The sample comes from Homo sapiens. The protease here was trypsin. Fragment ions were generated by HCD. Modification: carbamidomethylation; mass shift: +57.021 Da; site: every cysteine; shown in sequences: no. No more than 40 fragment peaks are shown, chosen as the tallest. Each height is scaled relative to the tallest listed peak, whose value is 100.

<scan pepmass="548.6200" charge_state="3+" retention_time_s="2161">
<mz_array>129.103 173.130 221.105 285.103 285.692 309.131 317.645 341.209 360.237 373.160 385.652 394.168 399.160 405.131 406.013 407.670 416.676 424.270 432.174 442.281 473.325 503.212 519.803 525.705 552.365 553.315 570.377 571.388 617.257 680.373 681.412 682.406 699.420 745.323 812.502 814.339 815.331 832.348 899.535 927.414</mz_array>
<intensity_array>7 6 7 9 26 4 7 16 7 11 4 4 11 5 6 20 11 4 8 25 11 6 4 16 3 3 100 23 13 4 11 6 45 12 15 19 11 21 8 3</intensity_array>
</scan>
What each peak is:
| m/z | ion |
|---|---|
| 360.24 | y3+ +GRK |
| 473.33 | y4+ +L |
| 570.38 | y5+ +P |
| 285.69 | y5++ |
| 699.42 | y6+ +E |
| 812.50 | y7+ +I |
| 899.54 | y8+ +S |
| 680.37 | y12++ |
| 285.10 | b2+ +M[Oxidation]H |
| 432.17 | b3+ +F |
| 503.21 | b4+ +A |
| 617.26 | b5+ +N |
| 309.13 | b5++ |
| 745.32 | b6+ +Q |
| 373.16 | b6++ |
| 832.35 | b7+ +S |
| 416.68 | b7++ |
| 129.10 | y1-H2O+ |
| 681.41 | y6-H2O+ |
| 682.41 | y6-NH3+ |
| 341.21 | y6-H2O++ |
| 221.11 | b2-CH4SO+ |
| 814.34 | b7-H2O+ |
| 815.33 | b7-NH3+ |
| 407.67 | b7-H2O++ |
| 927.41 | b8-H2O+ |
| 424.27 | internal PLGR |
ID: M[Oxidation]HFANQSIEPLGRK - 0.99
Formula: C71H114N22O21S | Bonds covered: 10 of 13 | Source protein: Cilia- and flagella-associated protein 36 (CFAP36, Q96G28) | Residues: 217-230 | Taxon: Homo sapiens | Measured neutral mass: 1642.838 Da